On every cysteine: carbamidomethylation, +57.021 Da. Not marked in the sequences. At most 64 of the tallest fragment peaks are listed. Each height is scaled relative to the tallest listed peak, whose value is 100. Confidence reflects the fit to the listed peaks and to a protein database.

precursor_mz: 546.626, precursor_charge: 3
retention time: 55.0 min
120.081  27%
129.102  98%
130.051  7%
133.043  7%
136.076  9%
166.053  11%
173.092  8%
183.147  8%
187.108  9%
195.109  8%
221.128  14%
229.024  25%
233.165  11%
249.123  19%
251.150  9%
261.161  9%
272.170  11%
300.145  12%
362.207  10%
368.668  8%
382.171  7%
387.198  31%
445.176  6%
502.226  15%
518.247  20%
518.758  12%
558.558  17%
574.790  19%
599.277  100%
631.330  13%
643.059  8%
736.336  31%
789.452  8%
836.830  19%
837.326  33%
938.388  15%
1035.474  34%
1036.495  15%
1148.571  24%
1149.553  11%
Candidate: KTFIIGELHPDDRP
Est. probability: 0.99
Modified residues: none; Chemical formula: C74H116N20O22; Matched intensity: 56%; Backbone bonds with an ion: 9 of 13; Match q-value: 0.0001; Protein match: Cytochrome b5 (CYB5A, P00167); Taxon: Homo sapiens; Precursor neutral mass: 1636.856 Da; Residues whose order the peaks leave open: K1-F3, G6-E7, R13-P14
Peak annotations:
imm F	120.081
int. TF-CO	221.128
int. FI-CO	233.165
int. TF	249.123
int. LH	251.150
int. FI	261.161
y2	272.170
y5++	300.145
int. TFI	362.207
y6++	368.668
y3	387.198
y4	502.226
y9++	518.247
y10++	574.790
y5	599.277
y11++	631.330
y6	736.336
b7	789.452
y9	1035.474
y10	1148.571

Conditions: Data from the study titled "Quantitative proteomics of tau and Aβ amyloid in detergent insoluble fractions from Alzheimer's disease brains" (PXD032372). Sample: Homo sapiens. Sample conditions: material: frontal cortex; clinical group: Alzheimer's disease. Proteolysis was carried out with Lys-N. The fragmentation method was HCD, and the measurements were made on Orbitrap Eclipse.